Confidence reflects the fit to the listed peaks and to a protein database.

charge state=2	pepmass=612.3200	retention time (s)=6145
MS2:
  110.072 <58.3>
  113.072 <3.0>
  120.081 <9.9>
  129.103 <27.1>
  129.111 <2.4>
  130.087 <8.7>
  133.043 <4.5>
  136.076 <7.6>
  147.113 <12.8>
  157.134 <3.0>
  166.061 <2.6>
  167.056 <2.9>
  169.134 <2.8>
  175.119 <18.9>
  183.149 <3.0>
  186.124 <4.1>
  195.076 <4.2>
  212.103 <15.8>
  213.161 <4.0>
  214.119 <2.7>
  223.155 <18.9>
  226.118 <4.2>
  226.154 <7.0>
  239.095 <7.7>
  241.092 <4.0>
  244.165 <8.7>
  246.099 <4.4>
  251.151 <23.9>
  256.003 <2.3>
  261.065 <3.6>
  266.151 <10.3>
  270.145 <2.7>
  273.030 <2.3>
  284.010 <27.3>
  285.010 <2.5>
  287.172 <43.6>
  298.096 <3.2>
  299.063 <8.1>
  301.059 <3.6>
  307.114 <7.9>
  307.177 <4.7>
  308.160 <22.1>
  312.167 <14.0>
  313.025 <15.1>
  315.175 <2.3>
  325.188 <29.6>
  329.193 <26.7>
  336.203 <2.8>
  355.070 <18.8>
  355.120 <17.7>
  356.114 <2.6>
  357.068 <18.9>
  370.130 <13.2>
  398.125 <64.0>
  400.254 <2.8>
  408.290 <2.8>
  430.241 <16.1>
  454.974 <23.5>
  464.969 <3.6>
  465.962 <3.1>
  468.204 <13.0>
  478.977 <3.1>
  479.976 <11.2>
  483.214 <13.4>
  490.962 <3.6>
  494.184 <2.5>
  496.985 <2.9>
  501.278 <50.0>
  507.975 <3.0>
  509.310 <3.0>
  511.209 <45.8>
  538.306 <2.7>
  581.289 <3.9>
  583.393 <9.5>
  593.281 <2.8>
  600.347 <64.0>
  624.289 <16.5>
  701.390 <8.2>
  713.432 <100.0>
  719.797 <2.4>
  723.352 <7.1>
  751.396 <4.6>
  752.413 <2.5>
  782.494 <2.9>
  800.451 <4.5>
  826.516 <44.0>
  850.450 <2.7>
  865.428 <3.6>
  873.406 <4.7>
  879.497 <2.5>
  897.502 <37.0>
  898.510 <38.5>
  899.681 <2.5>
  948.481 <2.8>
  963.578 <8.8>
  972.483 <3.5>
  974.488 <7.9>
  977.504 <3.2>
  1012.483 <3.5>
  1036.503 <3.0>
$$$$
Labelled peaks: 110.072 -> immonium H; 133.043 -> immonium C(cam); 175.119 -> y1; 213.161 -> internal LV; 223.155 -> internal HL-28; 251.151 -> internal HL; 261.065 -> b2; 270.145 -> internal ATP; 298.096 -> internal C[Carbamidomethyl]H; 312.167 -> y3-17; 329.193 -> y3; 370.130 -> a3; 398.125 -> b3; 430.241 -> y4; 483.214 -> a4; 501.278 -> y5; 511.209 -> b4; 600.347 -> y6; 624.289 -> b5; 713.432 -> y7; 826.516 -> y8; 963.578 -> y9; 974.488 -> b9-18
Possible sequences: {"[Carbamyl]-GC[Carbamidomethyl]HLLVATPGR": "confident"}
Formula: C51H86N18O15S
Calculated monoisotopic mass: 1222.6241 Da
Intensity explained: 50%
Cleavages seen: 8 of 10
Measured neutral mass: 1222.625 Da

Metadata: Organism(s): Homo sapiens. Experimental condition: strain: HEK293T; material: cells; method: Q Exactive, data-dependent MS/MS. For digestion, trypsin was used. Precursors were fragmented using HCD.